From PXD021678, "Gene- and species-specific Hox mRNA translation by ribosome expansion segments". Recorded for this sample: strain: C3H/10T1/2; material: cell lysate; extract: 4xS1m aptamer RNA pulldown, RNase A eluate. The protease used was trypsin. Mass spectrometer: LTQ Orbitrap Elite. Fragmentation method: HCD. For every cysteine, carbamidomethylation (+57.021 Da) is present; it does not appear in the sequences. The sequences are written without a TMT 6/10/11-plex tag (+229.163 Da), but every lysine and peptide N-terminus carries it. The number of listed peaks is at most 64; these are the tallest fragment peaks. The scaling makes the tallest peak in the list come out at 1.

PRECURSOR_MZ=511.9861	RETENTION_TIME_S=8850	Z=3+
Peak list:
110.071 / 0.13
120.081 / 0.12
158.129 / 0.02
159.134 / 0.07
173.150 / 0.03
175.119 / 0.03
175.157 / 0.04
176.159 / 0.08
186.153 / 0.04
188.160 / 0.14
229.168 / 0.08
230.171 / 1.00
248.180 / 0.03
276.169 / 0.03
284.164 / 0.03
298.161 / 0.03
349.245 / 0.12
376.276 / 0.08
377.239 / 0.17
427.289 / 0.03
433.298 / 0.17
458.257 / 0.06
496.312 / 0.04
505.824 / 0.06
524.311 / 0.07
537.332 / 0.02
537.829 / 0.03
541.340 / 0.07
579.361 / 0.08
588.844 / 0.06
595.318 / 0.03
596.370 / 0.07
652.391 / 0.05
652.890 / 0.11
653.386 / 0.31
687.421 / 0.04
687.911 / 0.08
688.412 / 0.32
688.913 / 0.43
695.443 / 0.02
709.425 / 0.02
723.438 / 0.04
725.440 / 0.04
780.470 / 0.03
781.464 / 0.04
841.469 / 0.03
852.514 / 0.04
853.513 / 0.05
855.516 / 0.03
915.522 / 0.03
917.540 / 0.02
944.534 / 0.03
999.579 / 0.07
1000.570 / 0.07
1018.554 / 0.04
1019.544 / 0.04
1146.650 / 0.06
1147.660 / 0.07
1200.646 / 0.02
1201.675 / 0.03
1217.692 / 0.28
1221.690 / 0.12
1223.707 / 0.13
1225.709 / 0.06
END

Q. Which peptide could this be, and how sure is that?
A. FFKGYGK (99%)

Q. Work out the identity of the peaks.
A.
ion	m/z
y1	376.276
y2	433.298
y3	596.370
y4	653.386
y5++	505.824
y6++	579.361
b1	377.239
b2	524.311
a1	349.245
a2	496.312
imm(F)	120.081
intact tag	230.171